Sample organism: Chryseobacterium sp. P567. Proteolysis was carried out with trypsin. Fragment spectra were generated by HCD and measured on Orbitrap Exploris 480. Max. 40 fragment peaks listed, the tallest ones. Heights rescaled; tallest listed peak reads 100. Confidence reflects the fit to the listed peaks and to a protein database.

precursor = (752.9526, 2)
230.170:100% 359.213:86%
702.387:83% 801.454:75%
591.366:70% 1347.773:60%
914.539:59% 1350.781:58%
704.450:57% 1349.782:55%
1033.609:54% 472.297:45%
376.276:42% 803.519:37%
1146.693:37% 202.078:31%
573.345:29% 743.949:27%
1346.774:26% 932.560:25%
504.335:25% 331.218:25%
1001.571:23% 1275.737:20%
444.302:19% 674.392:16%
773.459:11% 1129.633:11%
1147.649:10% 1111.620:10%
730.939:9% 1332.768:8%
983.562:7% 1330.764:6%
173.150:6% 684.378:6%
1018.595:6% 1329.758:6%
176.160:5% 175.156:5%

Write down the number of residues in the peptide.
Peptide length = 9 residues.

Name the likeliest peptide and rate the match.
1. [TMT6plex]-EITEVLSQK[TMT6plex] 0.99

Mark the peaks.
376.276 = y1; 504.335 = y2; 591.366 = y3; 704.450 = y4; 803.519 = y5; 932.560 = y6; 1033.609 = y7; 1146.693 = y8; 359.213 = b1; 472.297 = b2; 573.345 = b3; 702.387 = b4; 801.454 = b5; 914.539 = b6; 1001.571 = b7; 1129.633 = b8; 684.378 = b4-H2O; 983.562 = b7-H2O; 1111.620 = b8-H2O; 331.218 = a1; 444.302 = a2; 674.392 = a4; 773.459 = a5; 743.949 = parent-H2O++; 230.170 = intact tag

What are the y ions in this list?
y1, y2, y3, y4, y5, y6, y7 and y8.